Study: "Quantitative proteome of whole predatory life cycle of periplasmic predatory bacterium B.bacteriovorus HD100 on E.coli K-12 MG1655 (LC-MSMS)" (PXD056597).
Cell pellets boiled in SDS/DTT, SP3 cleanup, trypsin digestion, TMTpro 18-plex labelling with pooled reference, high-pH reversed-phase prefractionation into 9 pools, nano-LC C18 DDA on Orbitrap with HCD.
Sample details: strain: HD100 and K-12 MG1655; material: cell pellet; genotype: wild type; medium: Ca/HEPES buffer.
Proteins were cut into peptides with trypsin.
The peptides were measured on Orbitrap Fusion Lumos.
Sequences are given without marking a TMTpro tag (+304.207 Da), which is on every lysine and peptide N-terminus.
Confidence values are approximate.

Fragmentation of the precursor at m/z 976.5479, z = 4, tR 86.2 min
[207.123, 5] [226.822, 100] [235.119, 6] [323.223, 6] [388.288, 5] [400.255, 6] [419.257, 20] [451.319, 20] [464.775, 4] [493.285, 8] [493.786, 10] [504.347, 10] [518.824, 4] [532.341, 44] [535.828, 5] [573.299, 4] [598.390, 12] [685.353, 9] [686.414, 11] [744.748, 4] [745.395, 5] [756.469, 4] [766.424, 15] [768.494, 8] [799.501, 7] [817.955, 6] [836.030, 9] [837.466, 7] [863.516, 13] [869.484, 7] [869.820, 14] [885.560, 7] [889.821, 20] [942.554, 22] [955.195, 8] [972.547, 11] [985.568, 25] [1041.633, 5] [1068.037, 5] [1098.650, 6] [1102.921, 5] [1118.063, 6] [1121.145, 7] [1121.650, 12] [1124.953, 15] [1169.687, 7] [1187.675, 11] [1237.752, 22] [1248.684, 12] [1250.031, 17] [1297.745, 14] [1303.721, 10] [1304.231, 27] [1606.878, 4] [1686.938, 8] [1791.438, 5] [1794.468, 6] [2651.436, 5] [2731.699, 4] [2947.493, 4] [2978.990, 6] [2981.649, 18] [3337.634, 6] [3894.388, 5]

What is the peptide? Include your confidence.
NIPGLEGIAQPHMGWNDVKPVVSSGLFK
Confidence: 0.99

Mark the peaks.
y1 (451.319), y2 (598.390), y4 (768.494), y6 (942.554), y7 (1041.633), y9 (1237.752), y15++ (1121.145), y18++ (1303.721), y18+++ (869.484), b1 (419.257), b2 (532.341), b4 (686.414), b5 (799.501), b7 (985.568), b8 (1098.650), b9 (1169.687), b10 (1297.745), b12++ (766.424), b17++ (1068.037), a2 (504.347), y18+++ 13C (869.820), y15++ 13C (1121.650), y18++ 13C (1304.231)

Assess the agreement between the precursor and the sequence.
That is an error of -1.9 ppm, since the calculated m/z is 976.5497.

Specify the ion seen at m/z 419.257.
The ion observed at m/z 419.257 is b1. It represents the first residue (N), charge 1+.